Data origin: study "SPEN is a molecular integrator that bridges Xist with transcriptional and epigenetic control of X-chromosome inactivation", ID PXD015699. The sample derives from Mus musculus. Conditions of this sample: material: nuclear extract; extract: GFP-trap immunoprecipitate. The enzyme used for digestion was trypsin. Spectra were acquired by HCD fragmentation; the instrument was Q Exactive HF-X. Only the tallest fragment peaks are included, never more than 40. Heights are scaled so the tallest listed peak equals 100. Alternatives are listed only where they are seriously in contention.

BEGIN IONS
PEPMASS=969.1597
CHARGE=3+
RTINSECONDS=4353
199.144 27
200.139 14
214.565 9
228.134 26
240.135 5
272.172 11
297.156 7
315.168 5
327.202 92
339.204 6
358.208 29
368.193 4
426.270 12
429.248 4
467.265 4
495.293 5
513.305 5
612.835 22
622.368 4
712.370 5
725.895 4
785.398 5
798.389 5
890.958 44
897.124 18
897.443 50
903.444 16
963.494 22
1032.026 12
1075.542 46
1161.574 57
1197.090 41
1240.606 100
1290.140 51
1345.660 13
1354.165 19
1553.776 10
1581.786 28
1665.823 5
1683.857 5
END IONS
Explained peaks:
199.14 → b2
200.14 → int(VQ-CO)
228.13 → int(VQ)
297.16 → int(QVS-H2O)
315.17 → int(QVS)
327.20 → b3
426.27 → b4
495.29 → b5-H2O
513.31 → b5
612.84 → y10²⁺
785.40 → y13²⁺
963.49 → y17²⁺
1032.03 → y18²⁺
1075.54 → y19²⁺
1161.57 → y21²⁺
1197.09 → y22²⁺
1240.61 → y23²⁺
1290.14 → y24²⁺
1345.66 → y25-NH3²⁺
1354.17 → y25²⁺
1665.82 → y14-NH3
Proposed sequence: VVQVSAGDSHTAALTEDGRVFLWGSFR
Probability correct: 0.90
Mods: none | Elemental formula: C129H197N37O40 | Monoisotopic mass: 2904.4519 Da | Precursor error: +1.9 ppm | Intensity explained: 69% | Backbone bonds with an ion: 10 of 26 | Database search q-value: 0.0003 | Source protein: Regulator of chromosome condensation (Rcc1, Q8VE37) | Location: 121-147 | Species: Mus musculus | Neutral mass: 2904.457 Da | Stretches of unproven order: G7-D8, T11-L14, T15-D17, G18-R27